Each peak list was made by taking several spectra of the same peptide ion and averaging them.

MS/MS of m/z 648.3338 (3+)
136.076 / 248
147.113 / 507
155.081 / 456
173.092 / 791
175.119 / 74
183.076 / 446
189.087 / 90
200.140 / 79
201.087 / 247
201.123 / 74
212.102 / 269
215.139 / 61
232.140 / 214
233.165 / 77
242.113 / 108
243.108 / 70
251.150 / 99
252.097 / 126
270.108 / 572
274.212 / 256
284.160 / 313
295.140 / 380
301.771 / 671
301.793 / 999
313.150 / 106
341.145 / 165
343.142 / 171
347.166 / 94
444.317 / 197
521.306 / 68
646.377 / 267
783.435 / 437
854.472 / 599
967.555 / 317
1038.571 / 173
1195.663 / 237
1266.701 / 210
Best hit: EASAGNFADLLAHSDGLI(me)K
Certainty: 99%
Calculated mass: 1941.9796 Da
Backbone bonds with an ion: 10 of 18
Protein match: Glutaredoxin 2 (grxB, P0AC59)
Species: Escherichia coli
Residues whose order the peaks leave open: E1-A2, S3-F7, D9-L10, S14-D15, G16-L17
Identified fragments: 147.113 is y1, 274.212 is y2, 444.317 is y4, 646.377 is y6, 783.435 is y7, 854.472 is y8, 967.555 is y9, 1195.663 is y11, 1266.701 is y12, 201.087 is b2, 183.076 is b2-H2O, 270.108 is b3-H2O, 341.145 is b4-H2O, 173.092 is a2, 243.108 is internal AGN

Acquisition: Sample species: Escherichia coli. The peptide ions were fragmented by HCD.